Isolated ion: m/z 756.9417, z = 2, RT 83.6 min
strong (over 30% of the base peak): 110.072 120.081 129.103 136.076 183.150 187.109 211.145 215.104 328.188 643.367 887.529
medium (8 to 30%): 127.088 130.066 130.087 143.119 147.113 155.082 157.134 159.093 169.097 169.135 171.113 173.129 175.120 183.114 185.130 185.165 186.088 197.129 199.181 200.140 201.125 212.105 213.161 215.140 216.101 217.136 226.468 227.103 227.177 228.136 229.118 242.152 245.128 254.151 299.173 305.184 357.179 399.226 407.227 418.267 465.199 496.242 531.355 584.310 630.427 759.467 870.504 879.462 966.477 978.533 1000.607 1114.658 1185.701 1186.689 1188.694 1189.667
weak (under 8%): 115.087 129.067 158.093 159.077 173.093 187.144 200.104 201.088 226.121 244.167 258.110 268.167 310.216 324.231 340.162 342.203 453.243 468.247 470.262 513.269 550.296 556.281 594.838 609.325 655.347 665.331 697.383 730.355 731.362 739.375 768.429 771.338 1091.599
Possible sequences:
- DVLANLQEVILGTK [tentative, 45%]
- DVLANIQEVILGTK [tentative, 45%]
Measured neutral mass: 1511.869 Da
Peaks accounted for for the first candidate:
129.10: y1-H2O
130.09: y1-NH3
147.11: y1
187.11: a2
215.10: b2
299.17: int LAN
305.18: y3
328.19: b3
342.20: int EVI
357.18: int QEV
399.23: b4
418.27: y4
470.26: int LQEV
496.24: b5-NH3
513.27: b5
531.36: y5
609.33: b6-NH3
630.43: y6
759.47: y7
870.50: y8-NH3
887.53: y8
1000.61: y9
1114.66: y10
1185.70: y11

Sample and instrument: Proteins were subjected to digestion with trypsin. Fragmentation type: HCD.